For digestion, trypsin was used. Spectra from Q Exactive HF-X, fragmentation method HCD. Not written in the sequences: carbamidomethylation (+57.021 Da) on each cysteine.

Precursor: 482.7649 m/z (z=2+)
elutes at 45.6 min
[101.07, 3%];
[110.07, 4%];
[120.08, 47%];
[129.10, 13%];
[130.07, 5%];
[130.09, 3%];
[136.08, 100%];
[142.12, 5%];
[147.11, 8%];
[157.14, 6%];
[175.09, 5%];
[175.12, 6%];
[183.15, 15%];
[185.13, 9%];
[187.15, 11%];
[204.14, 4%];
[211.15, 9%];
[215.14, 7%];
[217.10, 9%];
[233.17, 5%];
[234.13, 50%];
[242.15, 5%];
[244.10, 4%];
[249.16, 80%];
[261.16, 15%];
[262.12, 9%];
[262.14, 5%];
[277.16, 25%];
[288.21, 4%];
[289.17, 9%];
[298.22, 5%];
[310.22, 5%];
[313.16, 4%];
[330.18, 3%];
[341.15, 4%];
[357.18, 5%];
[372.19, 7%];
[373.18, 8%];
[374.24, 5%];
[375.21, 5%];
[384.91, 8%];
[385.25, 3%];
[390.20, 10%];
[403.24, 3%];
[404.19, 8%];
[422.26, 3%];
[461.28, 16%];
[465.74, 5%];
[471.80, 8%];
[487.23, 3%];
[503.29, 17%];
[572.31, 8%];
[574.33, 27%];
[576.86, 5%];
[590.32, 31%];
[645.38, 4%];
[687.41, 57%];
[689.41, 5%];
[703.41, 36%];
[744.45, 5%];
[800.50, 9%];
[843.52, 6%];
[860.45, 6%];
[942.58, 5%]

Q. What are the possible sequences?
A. NFIESLGGK (0.99)

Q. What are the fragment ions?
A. 120.08 F immonium, 129.10 y1-H2O, 130.09 y1-NH3, 147.11 y1, 204.14 y2, 234.13 a2, 261.16 y3, 374.24 y4, 375.21 b3, 461.28 y5, 487.23 b4-NH3, 572.31 y6-H2O, 590.32 y6, 703.41 y7
Probable second peptide in the scan: YLLALQDK, 2+, precursor 482.28. Ions: 262.14 y2, 277.16 b2, 390.20 y3, 503.29 y4, 574.33 y5, 687.41 y6, 800.50 y7